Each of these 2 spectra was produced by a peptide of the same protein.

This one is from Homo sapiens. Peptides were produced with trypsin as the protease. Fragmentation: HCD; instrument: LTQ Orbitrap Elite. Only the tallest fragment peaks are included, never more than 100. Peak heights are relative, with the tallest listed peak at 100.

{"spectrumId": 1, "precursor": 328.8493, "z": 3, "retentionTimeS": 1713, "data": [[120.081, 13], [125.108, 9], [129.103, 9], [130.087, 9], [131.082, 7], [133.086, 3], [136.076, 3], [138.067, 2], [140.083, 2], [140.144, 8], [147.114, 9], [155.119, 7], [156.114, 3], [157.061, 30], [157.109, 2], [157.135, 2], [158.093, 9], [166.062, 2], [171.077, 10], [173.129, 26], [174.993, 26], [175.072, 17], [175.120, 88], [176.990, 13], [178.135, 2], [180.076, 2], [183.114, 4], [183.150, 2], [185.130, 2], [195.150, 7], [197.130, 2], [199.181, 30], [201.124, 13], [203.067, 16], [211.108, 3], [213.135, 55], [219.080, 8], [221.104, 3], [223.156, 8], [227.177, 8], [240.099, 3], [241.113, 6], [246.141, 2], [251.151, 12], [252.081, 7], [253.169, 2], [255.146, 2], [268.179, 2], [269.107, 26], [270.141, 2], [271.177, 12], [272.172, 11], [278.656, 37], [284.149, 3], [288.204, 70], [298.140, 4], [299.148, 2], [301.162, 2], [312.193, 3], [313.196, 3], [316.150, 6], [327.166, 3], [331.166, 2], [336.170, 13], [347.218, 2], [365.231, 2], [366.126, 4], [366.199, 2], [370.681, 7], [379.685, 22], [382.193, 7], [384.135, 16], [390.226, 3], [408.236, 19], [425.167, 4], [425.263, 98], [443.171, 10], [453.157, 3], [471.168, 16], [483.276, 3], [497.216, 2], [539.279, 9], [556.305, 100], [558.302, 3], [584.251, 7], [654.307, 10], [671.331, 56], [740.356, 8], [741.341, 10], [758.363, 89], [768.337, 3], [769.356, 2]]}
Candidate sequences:
* ILSDMHLR - high, 99%
Annotation:
175.12 → y(1)
288.20 → y(2)
425.26 → y(3)
213.14 → y(3)++
556.31 → y(4)
278.66 → y(4)++
671.33 → y(5)
336.17 → y(5)++
758.36 → y(6)
379.69 → y(6)++
227.18 → b(2)
157.11 → y(1)-H2O
158.09 → y(1)-NH3
271.18 → y(2)-NH3
408.24 → y(3)-NH3
539.28 → y(4)-NH3
270.14 → y(4)-NH3++
654.31 → y(5)-NH3
327.17 → y(5)-H2O++
740.36 → y(6)-H2O
741.34 → y(6)-NH3
370.68 → y(6)-H2O++
199.18 → a(2)
173.13 → internal-LS-CO
175.07 → internal-SD-CO
183.11 → internal-LS-H2O
201.12 → internal-LS
203.07 → internal-SD
223.16 → internal-HL-CO
241.11 → internal-MH-CO
251.15 → internal-HL
269.11 → internal-MH
298.14 → internal-LSD-H2O
316.15 → internal-LSD
382.19 → internal-MHL
384.14 → internal-DMH
471.17 → internal-SDMH
497.22 → internal-DMHL

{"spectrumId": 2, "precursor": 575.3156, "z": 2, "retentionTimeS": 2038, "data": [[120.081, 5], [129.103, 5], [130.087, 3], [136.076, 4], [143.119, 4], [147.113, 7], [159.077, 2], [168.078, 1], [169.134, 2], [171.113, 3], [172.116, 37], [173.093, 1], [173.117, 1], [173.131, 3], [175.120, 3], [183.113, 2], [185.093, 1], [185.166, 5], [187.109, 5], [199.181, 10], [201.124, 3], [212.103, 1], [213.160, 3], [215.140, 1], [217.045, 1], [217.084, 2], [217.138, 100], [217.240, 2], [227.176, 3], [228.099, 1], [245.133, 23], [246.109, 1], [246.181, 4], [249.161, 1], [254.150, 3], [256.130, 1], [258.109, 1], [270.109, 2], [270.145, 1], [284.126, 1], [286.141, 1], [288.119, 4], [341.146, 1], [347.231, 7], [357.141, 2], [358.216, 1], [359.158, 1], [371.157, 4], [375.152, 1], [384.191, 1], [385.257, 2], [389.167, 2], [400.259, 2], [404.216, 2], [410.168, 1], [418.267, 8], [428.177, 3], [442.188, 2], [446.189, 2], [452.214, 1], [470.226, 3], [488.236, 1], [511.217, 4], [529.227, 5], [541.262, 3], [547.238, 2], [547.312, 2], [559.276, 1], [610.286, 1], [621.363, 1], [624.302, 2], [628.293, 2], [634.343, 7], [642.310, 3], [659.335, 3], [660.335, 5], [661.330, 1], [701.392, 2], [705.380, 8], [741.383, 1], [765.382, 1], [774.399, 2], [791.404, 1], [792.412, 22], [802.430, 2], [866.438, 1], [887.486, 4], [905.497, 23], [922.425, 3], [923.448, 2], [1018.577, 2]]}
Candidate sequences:
* MILSASEATVK - high, 99%
Annotation:
147.11 → y(1)
246.18 → y(2)
347.23 → y(3)
418.27 → y(4)
547.31 → y(5)
634.34 → y(6)
705.38 → y(7)
792.41 → y(8)
905.50 → y(9)
1018.58 → y(10)
245.13 → b(2)
358.22 → b(3)
129.10 → y(1)-H2O
130.09 → y(1)-NH3
400.26 → y(4)-H2O
774.40 → y(8)-H2O
887.49 → y(9)-H2O
217.14 → a(2)
159.08 → internal-SA
173.09 → internal-AT
183.11 → internal-LS-H2O
199.18 → internal-IL-CO
201.12 → internal-LS
217.08 → internal-SE
227.18 → internal-IL
228.10 → internal-SAS-H2O
246.11 → internal-SAS
270.11 → internal-ASE-H2O
288.12 → internal-ASE
359.16 → internal-ASEA
375.15 → internal-SASE
389.17 → internal-SEAT

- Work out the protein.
  RNA-binding protein FXR1 (FXR1, P51114).

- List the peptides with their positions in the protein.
  MILSASEATVK (169-179), ILSDMHLR (183-190).

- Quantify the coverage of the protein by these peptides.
  Covered residues: 19/621 (3%).